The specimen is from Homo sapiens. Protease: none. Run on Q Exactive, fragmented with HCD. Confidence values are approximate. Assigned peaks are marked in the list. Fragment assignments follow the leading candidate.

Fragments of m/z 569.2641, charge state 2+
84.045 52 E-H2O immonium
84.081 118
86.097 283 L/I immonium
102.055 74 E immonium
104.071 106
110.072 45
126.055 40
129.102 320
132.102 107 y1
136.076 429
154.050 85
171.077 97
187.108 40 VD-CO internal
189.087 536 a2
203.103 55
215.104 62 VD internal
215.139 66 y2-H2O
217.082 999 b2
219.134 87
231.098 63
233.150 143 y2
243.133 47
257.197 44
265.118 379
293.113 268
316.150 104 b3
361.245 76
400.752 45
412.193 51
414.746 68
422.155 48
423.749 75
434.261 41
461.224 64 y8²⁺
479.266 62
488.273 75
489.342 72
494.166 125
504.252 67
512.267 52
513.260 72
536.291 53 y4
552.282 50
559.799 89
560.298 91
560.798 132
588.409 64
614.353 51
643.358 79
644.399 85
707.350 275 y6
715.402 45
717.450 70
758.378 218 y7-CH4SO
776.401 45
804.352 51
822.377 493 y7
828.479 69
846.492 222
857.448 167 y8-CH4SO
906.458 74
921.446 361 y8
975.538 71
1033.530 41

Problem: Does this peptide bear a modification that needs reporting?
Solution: Affirmative: oxidation on M8.

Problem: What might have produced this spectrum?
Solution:
* SEVDGNRM[+15.9949]TL [0.99]
Looks chimeric with: YEEEVKKTL [z=2] - b2 293.113, y3 361.245, b3 422.155, y4 489.342, y5 588.409, y6 717.450, y7 846.492, b7 906.458, y8 975.538